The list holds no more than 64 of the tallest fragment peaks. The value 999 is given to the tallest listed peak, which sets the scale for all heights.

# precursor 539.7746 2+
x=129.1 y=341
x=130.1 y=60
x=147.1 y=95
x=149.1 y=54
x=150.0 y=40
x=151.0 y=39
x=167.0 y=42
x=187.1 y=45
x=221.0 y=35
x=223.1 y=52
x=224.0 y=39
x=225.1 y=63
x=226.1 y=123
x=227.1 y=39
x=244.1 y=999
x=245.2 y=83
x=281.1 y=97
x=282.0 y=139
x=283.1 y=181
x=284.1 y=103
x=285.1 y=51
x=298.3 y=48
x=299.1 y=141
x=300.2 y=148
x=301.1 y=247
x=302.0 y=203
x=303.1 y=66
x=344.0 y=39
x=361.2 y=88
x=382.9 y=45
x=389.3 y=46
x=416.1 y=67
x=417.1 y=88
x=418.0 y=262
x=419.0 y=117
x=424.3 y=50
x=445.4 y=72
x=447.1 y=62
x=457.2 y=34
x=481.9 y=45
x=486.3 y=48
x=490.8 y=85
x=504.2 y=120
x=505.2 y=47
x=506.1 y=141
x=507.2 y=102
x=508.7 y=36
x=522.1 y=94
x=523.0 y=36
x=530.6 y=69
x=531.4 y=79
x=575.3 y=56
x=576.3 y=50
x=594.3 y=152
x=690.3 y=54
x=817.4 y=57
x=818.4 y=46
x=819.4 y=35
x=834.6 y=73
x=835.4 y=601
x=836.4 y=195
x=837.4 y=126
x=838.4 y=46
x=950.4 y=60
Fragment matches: {"147.1": "y1 +K", "244.1": "y2 +P", "575.3": "y5 +TDD", "690.3": "y6 +N[Deamidated]", "950.4": "y8 +LF", "389.3": "b3 +KLF", "504.2": "b4 +N[Deamidated]", "835.4": "b7 +TDD", "129.1": "y1-18", "226.1": "y2-18", "457.2": "y4-17", "225.1": "b2-17", "486.3": "b4-18", "817.4": "b7-18", "361.2": "a3", "505.2": "b4 13C", "836.4": "b7 13C"}
Hits:
1. KLFN[Deamidated]TDDPK [98%]
Modifications: deamidation on N4
Elemental formula: C48H75N11O17
Monoisotopic mass: 1077.5342 Da
Error: +0.4 ppm
Intensity explained: 43%
Backbone bonds with an ion: 5 of 8
Protein: Extracellular solute-binding protein family 1 (Ccel_2112, B8I424)
Neutral mass: 1077.535 Da

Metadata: Sample conditions: organism: Ruminiclostridium cellulolyticum + Desulfovibrio vulgaris + Methanospirillum hungatei + Methanosaeta concilii; strain: H10 + Hildenborough + JF-1 + GP6; material: cells (quad-culture cell pellet); medium: modified VM medium with 10 g/L cellulose. Enzyme used for proteolysis: trypsin. Peptides were fragmented with HCD and the spectra were recorded on LTQ Orbitrap Elite. MS2 resolution: low (0.5 m/z tolerance).